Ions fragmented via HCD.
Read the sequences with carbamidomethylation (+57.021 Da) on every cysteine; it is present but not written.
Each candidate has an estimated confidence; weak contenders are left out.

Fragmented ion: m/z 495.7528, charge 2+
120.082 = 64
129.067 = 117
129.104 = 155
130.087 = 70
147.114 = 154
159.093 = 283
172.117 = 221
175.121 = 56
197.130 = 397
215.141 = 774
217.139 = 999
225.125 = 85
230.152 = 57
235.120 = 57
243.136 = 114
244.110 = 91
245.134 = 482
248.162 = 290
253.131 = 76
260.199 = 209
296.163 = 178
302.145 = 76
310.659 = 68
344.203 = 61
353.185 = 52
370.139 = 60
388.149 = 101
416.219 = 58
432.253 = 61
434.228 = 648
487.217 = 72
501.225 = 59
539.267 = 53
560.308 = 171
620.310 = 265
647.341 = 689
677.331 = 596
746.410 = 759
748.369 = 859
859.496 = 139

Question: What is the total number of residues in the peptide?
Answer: 9 residues long.

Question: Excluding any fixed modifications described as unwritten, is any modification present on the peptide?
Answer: None.

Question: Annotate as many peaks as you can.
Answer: 129.067 = AG internal; 129.104 = y1-H2O+; 130.087 = y1-NH3+; 147.114 = y1+; 159.093 = W immonium; 215.141 = a2+; 225.125 = b2-H2O+; 230.152 = y2-H2O+; 243.136 = b2+; 244.110 = GW internal; 248.162 = y2+; 296.163 = b3-H2O+; 302.145 = y5-NH3++; 310.659 = y5++; 353.185 = b4-H2O+; 416.219 = y4-H2O+; 434.228 = y4+; 539.267 = b5-H2O+; 620.310 = y5+; 677.331 = y6+; 748.369 = y7+

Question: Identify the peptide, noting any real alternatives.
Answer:
  EIAGWGETK | secure